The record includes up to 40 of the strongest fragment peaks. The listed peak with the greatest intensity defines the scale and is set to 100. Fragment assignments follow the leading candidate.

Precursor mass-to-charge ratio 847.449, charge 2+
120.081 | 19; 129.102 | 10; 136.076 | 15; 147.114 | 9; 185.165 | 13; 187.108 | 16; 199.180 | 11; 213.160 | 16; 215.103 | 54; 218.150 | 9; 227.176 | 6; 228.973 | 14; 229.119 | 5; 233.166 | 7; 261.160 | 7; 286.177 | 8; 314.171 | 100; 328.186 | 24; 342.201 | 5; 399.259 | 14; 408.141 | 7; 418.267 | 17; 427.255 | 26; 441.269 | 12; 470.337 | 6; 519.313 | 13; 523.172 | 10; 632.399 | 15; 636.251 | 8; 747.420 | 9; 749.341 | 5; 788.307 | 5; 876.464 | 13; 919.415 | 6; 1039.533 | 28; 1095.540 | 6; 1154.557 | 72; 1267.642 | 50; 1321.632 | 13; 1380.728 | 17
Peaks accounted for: 314.17 is b3, 1154.56 is y10, 215.10 is b2, 1267.64 is y11, 1039.53 is y9, 427.26 is b4, 328.19 is internal DVL, 1380.73 is y12, 418.27 is y4, 187.11 is a2, 213.16 is internal VL, 632.40 is y6, 136.08 is Y immonium, 399.26 is a4, 519.31 is y5, 185.17 is internal VL-CO, 876.46 is y8, 441.27 is internal DVLI, 199.18 is internal LI-CO, 129.10 is y1-H2O, 747.42 is y7, 218.15 is y2, 147.11 is y1, 286.18 is a3, 408.14 is internal DYE, 227.18 is internal LI, 342.20 is internal LID, 229.12 is internal ID
Leading candidate: VDVLIDYEDLTSLAK 0.99
Modifications: none; Monoisotopic mass: 1692.8822 Da; Share of listed intensity explained: 85%; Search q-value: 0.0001

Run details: Sample details: organism: Metallosphaera javensis; material: whole cells; treatment: none (host monoculture). The protein sample was treated with trypsin for digestion. The peptide ions were fragmented by HCD; the mass spectrometer was Orbitrap Exploris 480.